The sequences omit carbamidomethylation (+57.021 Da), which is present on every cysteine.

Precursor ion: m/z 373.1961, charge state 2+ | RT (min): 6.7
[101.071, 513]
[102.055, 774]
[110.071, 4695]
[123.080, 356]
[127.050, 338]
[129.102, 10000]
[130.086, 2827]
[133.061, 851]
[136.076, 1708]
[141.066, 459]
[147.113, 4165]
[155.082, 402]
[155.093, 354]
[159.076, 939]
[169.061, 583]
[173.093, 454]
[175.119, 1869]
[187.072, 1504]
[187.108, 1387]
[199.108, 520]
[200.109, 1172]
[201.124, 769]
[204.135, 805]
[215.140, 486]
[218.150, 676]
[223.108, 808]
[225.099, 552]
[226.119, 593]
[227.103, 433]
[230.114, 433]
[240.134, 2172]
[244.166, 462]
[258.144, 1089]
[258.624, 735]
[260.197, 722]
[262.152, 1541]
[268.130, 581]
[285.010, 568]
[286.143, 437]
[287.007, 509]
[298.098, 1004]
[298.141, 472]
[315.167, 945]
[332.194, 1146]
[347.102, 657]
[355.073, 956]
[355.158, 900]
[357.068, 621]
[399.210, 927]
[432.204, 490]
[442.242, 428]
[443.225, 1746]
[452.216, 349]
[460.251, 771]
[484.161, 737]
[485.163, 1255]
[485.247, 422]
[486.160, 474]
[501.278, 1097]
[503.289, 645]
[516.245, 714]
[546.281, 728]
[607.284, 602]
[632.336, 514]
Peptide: EGVQNAK
Certainty: 0.99
Molecular formula: C30H52N10O12; Monoisotopic mass: 744.3766 Da; Precursor error: +1.4 ppm; Bonds covered: 5 of 6; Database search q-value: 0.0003; Neutral mass: 744.378 Da; Order taken from the database: E1-G2
Fragment ions:
[101.071, 513] imm(Q)
[102.055, 774] a1+
[110.071, 4695] unassigned
[123.080, 356] unassigned
[127.050, 338] unassigned
[129.102, 10000] y1-H2O+
[130.086, 2827] y1-NH3+
[133.061, 851] unassigned
[136.076, 1708] unassigned
[141.066, 459] unassigned
[147.113, 4165] y1+
[155.082, 402] unassigned
[155.093, 354] unassigned
[159.076, 939] a2+
[169.061, 583] b2-H2O+
[173.093, 454] unassigned
[175.119, 1869] unassigned
[187.072, 1504] b2+
[187.108, 1387] unassigned
[199.108, 520] unassigned
[200.109, 1172] unassigned
[201.124, 769] y2-NH3+
[204.135, 805] unassigned
[215.140, 486] unassigned
[218.150, 676] y2+
[223.108, 808] unassigned
[225.099, 552] unassigned
[226.119, 593] unassigned
[227.103, 433] unassigned
[230.114, 433] unassigned
[240.134, 2172] unassigned
[244.166, 462] unassigned
[258.144, 1089] a3+
[258.624, 735] unassigned
[260.197, 722] unassigned
[262.152, 1541] unassigned
[268.130, 581] b3-H2O+
[285.010, 568] unassigned
[286.143, 437] b3+
[287.007, 509] unassigned
[298.098, 1004] unassigned
[298.141, 472] unassigned
[315.167, 945] y3-NH3+
[332.194, 1146] y3+
[347.102, 657] unassigned
[355.073, 956] unassigned
[355.158, 900] unassigned
[357.068, 621] unassigned
[399.210, 927] unassigned
[432.204, 490] unassigned
[442.242, 428] y4-H2O+
[443.225, 1746] y4-NH3+
[452.216, 349] unassigned
[460.251, 771] y4+
[484.161, 737] unassigned
[485.163, 1255] unassigned
[485.247, 422] unassigned
[486.160, 474] unassigned
[501.278, 1097] unassigned
[503.289, 645] unassigned
[516.245, 714] unassigned
[546.281, 728] unassigned
[607.284, 602] unassigned
[632.336, 514] unassigned

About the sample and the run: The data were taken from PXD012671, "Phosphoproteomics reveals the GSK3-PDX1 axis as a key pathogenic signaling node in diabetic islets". Organisms in this study: Homo sapiens and Mus musculus. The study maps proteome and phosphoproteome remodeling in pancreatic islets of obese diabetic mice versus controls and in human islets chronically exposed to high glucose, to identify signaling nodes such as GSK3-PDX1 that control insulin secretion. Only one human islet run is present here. The sample: material: pancreatic islets. Proteolysis was carried out with trypsin. The instrument was Q Exactive, and the fragmentation method was HCD.